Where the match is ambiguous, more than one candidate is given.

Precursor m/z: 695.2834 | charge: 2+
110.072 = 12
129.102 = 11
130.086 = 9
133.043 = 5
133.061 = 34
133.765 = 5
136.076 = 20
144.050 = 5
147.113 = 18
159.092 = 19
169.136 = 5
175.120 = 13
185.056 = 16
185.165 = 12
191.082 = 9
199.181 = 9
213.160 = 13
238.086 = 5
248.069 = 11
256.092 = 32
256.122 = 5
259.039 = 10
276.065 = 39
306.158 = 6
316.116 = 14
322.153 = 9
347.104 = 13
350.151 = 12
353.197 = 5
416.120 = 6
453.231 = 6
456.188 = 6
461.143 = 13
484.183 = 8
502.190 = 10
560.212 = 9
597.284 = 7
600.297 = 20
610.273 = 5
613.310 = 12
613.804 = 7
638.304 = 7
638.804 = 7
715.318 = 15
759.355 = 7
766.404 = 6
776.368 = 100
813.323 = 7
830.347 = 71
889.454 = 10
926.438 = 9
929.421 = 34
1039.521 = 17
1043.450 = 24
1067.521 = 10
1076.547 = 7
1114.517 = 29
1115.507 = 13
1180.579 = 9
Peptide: DC(cam)ANVN(deam)DFFMR, confident, 99%
Mods: carbamidomethylation on C2 and deamidation on N6 | Error: +2.4 ppm | Explained intensity: 37% | Bonds covered: 9 of 10 | From protein: Serine/threonine-protein kinase RIO1 (RIOK1, Q9BRS2) | Species: Homo sapiens | Precursor neutral mass: 1388.552 Da | Stretches of unproven order: D1-C2
Peaks accounted for:
- C(cam) immonium, 133.043
- y(1), 175.120
- a(2), 248.069
- b(2), 276.065
- y(2), 306.158
- b(3), 347.104
- y(3), 453.231
- b(4), 461.143
- b(5), 560.212
- y(4), 600.297
- y(5), 715.318
- y(6)-NH3, 813.323
- y(6), 830.347
- y(7), 929.421
- y(8), 1043.450
- y(9), 1114.517

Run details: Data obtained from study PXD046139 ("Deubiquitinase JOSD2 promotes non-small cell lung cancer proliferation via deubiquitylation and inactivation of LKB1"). The origin of the sample is Homo sapiens. Sample details: material: cell lysate affinity pull-down. Enzyme used for proteolysis: trypsin. Fragmentation: HCD; instrument: Q Exactive Plus.